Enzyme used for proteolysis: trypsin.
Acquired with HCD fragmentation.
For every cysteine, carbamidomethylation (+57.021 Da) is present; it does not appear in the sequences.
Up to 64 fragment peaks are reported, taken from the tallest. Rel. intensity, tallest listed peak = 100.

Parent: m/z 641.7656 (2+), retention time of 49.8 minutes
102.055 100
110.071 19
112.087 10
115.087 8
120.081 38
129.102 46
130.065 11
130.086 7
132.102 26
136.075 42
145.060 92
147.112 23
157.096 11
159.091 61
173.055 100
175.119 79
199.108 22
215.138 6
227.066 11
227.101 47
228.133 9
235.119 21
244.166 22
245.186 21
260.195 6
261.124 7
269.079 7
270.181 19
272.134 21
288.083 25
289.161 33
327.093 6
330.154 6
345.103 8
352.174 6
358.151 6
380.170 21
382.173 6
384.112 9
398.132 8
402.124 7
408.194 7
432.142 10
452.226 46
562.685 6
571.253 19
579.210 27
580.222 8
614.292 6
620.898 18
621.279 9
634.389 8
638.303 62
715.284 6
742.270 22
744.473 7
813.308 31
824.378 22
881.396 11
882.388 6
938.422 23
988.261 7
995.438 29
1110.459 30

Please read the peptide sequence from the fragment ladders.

The 2+ precursor ion, m/z 641.7656, has neutral mass 1281.517 Da.

The y-ion series, read from the C-terminus, with a start of 19.018 (water plus a proton):
y1 175.119: +156.101 = R
y2 289.161: +114.042 = N
y3 452.226: +163.065 = Y
y4 638.303: +186.077 = W
y5 824.378: +186.075 = W
y6 881.396: +57.018 = G
y7 938.422: +57.026 = G
y8 995.438: +57.016 = G
y9 1110.459: +115.021 = D
Spacing between the final y ion and MH+: 172.06 = a mass that would fit A + T, or D + G

b ions: N-terminus first, starting mass one proton (1.007):
b(n) 173.055: +172.048 = a mass that would fit D + G
b(n) 288.083: +115.028 = D
b(n) 345.103: +57.020 = G
b(n) 402.124: +57.021 = G

The steps fix (172.048 Da)DGGGWWYNR, where a mass stands for residues that they leave open.

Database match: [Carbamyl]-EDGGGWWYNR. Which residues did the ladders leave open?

[Carbamyl]-E accounts for the 172.048 gap (calc. 172.048).
The peptide's calculated mass is 1281.516 Da.

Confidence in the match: very strong, 99%
Ions assigned: 175.119 y1 +R, 289.161 y2 +N, 452.226 y3 +Y, 638.303 y4 +W, 824.378 y5 +W, 881.396 y6 +G, 938.422 y7 +G, 995.438 y8 +G, 1110.459 y9 +D, 173.055 b1 +[Carbamyl]-E, 288.083 b2 +D, 345.103 b3 +G, 402.124 b4 +G, 272.134 y2-NH3, 621.279 y4-NH3, 327.093 b3-H2O, 384.112 b4-H2O, 813.308 b7-H2O, 145.060 a1, 358.151 internal GGGW, 102.055 imm. E, 112.087 imm. R-NH3, 136.075 imm. Y, 159.091 imm. W